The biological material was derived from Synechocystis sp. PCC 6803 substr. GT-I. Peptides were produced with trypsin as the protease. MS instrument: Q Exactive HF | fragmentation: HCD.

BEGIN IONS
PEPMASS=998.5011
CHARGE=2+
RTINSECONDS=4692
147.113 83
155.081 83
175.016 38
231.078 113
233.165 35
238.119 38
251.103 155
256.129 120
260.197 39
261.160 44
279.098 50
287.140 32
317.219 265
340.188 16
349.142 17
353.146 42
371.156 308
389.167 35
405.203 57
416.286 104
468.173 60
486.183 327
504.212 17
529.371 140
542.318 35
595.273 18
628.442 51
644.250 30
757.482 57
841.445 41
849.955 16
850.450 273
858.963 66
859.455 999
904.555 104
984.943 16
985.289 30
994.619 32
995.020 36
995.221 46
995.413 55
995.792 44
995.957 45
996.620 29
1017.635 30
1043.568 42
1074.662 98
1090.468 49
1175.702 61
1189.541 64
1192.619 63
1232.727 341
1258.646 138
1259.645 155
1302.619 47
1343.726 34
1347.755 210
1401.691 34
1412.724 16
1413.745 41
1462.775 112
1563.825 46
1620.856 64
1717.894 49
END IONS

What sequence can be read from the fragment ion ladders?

The neutral mass calculated from the precursor m/z 998.5011 and charge 2+ is 1994.988 Da.

y ladder from the C-terminus, baseline water + proton = 19.018:
y1 147.113: +128.095 = K
y2 260.197: +113.084 = L/I
y3 317.219: +57.022 = G
y4 416.286: +99.067 = V
y5 529.371: +113.085 = L/I
y6 628.442: +99.071 = V
y7 757.482: +129.040 = a gap consistent with E
y8 904.555: +147.073 = F
y9 1017.635: +113.080 = L/I
y10 1074.662: +57.027 = G
y11 1175.702: +101.040 = T
y12 1232.727: +57.025 = G
y13 1347.755: +115.028 = a gap consistent with D
y14 1462.775: +115.020 = D
y15 1563.825: +101.050 = T
y16 1620.856: +57.031 = G
y17 1717.894: +97.038 = P
Interval from the last y ion to the full peptide (MH+): 278.10 = a gap that could be D + Y, or F + M

So far the sequence reads [278.10]PGTD[115.028]GTGLF[129.040]VLVGLK, with masses in place of the unread parts. Any L could be I.

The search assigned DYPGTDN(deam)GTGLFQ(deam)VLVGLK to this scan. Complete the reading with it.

278.10: DY, 278.090 by calculation
115.028: N(deam), 115.027 by calculation
129.040: Q(deam), 129.043 by calculation
Calculated mass 1994.984 Da; observed 1994.988 Da.

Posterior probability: 0.99
Annotation: [(147.113, "y1"), (260.197, "y2"), (317.219, "y3"), (416.286, "y4"), (529.371, "y5"), (628.442, "y6"), (757.482, "y7"), (904.555, "y8"), (1017.635, "y9"), (1074.662, "y10"), (1175.702, "y11"), (1232.727, "y12"), (1347.755, "y13"), (1462.775, "y14"), (1563.825, "y15"), (1620.856, "y16"), (1717.894, "y17"), (859.455, "y17++"), (279.098, "b2"), (850.450, "y17-H2O++"), (251.103, "a2"), (155.081, "internal PG"), (233.165, "internal LF-CO"), (238.119, "internal PGT-H2O"), (256.129, "internal PGT"), (261.160, "internal LF"), (371.156, "internal PGTD"), (486.183, "internal PGTDN(deam)")]